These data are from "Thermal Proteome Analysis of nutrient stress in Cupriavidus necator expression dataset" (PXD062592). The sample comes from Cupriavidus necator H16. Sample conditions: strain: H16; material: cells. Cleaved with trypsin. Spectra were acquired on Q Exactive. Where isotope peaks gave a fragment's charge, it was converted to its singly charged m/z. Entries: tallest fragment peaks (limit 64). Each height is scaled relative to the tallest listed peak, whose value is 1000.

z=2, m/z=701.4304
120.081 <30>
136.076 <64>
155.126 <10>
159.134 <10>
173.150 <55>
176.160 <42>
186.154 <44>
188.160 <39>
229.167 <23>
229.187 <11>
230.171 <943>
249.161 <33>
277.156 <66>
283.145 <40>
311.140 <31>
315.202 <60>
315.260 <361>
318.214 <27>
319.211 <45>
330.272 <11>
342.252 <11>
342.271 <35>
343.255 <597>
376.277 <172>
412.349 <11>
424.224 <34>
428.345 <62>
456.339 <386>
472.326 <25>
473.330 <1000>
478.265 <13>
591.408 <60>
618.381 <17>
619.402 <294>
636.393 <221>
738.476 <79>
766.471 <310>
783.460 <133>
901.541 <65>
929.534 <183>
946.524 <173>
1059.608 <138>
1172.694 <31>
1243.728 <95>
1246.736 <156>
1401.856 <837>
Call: (tmt)-IIYFYPK(tmt) [0.99]
PTMs: a TMT 6/10/11-plex tag on the N-terminus and a TMT 6/10/11-plex tag on K7
Molecular formula: C66[13C]8H110N10[15N]2O14
Bonds covered: 6 of 6
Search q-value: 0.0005
Neutral mass: 1400.846 Da
Peak labels:
y1 +K(tmt) 376.277
y2 +P 473.330
y3 +Y 636.393
y4 +F 783.460
y5 +Y 946.524
y6 +I 1059.608
b1 +(tmt)-I 343.255
b2 +I 456.339
b3 +Y 619.402
b4 +F 766.471
b5 +Y 929.534
y3-18 618.381
a1 315.260
a2 428.345
a3 591.408
a4 738.476
a5 901.541
precursor 1401.856
internal-IY-28 249.161
internal-IY 277.156
internal-YF-28 283.145
internal-YF 311.140
internal-IYF 424.224
imm F 120.081
imm Y 136.076
intact tag 230.171